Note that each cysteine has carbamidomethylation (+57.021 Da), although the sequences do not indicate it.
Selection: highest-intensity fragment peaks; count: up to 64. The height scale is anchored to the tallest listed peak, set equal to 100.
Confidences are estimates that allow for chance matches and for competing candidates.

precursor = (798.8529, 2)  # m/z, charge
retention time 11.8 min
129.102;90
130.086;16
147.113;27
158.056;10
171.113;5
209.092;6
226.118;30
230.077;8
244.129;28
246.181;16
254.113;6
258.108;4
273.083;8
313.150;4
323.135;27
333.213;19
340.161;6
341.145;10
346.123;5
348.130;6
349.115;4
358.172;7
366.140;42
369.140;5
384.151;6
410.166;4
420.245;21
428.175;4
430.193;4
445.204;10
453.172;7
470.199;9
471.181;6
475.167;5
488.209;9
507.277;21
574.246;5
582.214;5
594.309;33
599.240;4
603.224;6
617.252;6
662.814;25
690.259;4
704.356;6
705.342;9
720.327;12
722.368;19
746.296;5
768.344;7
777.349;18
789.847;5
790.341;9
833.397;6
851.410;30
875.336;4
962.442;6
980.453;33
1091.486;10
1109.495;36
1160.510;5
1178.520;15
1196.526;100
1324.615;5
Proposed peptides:
- [+43.0058]-NDKSEEEQSSSSVK	99%
Molecular formula: C61H101N19O31
Monoisotopic mass: 1595.6911 Da
Backbone bonds with an ion: 13 of 13
Precursor neutral mass: 1595.691 Da
Order not shown by the fragments: none
Labelled peaks: 147.113 -> y1, 246.181 -> y2, 333.213 -> y3, 420.245 -> y4, 507.277 -> y5, 594.309 -> y6, 722.368 -> y7, 851.410 -> y8, 980.453 -> y9, 1109.495 -> y10, 1196.526 -> y11, 1324.615 -> y12, 662.814 -> y12^2+, 720.327 -> y13^2+, 158.056 -> b1, 273.083 -> b2, 488.209 -> b4, 617.252 -> b5, 746.296 -> b6, 875.336 -> b7, 129.102 -> y1-H2O, 130.086 -> y1-NH3, 704.356 -> y7-H2O, 705.342 -> y7-NH3, 833.397 -> y8-H2O, 962.442 -> y9-H2O, 1091.486 -> y10-H2O, 1178.520 -> y11-H2O, 384.151 -> b3-NH3, 470.199 -> b4-H2O, 471.181 -> b4-NH3, 599.240 -> b5-H2O, 789.847 -> parent-H2O^2+, 790.341 -> parent-NH3^2+, 244.129 -> internal DK, 258.108 -> internal EQ, 346.123 -> internal SEE, 475.167 -> internal SEEE

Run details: Derived from Homo sapiens. The sample: clinical group: histologically normal; time: fetal; material: ovary; extract: basic reversed-phase peptide fractionation; method: basic reversed-phase fractionation, LTQ Orbitrap Elite; fraction: 14. Proteins were subjected to digestion with trypsin. Ion dissociation was performed by HCD.